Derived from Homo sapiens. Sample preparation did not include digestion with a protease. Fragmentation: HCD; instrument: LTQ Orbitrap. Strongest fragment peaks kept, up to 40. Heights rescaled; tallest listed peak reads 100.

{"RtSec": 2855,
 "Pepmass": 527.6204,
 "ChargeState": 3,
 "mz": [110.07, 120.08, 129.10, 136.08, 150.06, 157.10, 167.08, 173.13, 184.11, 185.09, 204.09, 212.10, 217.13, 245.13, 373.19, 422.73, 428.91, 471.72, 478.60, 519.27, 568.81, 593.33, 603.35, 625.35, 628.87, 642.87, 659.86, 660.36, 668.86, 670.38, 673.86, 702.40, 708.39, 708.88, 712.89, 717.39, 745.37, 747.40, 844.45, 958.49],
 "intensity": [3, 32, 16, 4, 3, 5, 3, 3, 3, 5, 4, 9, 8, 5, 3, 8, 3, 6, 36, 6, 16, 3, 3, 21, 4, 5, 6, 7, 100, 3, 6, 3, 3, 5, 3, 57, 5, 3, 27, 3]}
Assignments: y1 +M (150.06); y9^2 (519.27); y10^2 +V (568.81); y11^2 +I (625.35); y12^2 +S (668.86); y13^2 +P (717.39); y13^3 (478.60); b2 +FP (245.13); y12-H2O^2 (659.86); y12-NH3^2 (660.36); y13-H2O^2 (708.39); y13-NH3^2 (708.88); a2 (217.13); int. VG-CO (129.10); int. VG (157.10); int. PS-H2O (167.08); int. PS (185.09); immonium H (110.07); immonium F (120.08)
Sequences that fit:
1) FPSIVGRPRHQGVM (90%)
Calculated monoisotopic mass: 1579.8406 Da; Precursor mass error: -0.7 ppm; Explained intensity: 75%; Bond coverage: 6 of 13; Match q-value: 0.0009; Neutral mass: 1579.839 Da; Order taken from the database: G6-V13